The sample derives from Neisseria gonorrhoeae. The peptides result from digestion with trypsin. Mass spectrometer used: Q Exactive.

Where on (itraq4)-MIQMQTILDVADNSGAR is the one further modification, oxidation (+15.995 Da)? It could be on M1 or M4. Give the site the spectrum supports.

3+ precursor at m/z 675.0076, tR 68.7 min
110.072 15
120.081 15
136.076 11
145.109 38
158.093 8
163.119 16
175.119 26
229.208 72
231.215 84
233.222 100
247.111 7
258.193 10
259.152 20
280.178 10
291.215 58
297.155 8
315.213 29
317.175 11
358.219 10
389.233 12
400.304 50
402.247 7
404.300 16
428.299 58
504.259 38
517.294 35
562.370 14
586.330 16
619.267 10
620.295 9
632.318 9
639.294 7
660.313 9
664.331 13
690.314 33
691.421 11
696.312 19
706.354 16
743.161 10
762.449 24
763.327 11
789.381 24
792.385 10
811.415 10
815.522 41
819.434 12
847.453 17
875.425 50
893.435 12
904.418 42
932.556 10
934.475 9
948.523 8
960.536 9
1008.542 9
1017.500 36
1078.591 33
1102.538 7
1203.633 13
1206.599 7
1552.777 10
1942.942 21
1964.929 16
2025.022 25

Looking at b2 at 389.233 and b3 at 517.294, the match is with M4, not with M1. The modification is located at M4, i.e. (itraq4)-MIQM(ox)QTILDVADNSGAR.

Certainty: confident
Marked peaks: 175.119 is y1 | 504.259 is y5 | 690.314 is y7 | 789.381 is y8 | 904.418 is y9 | 1017.500 is y10 | 389.233 is b2 | 517.294 is b3 | 664.331 is b4 | 792.385 is b5 | 893.435 is b6 | 158.093 is y1-NH3 | 875.425 is b6-H2O | 145.109 is whole tag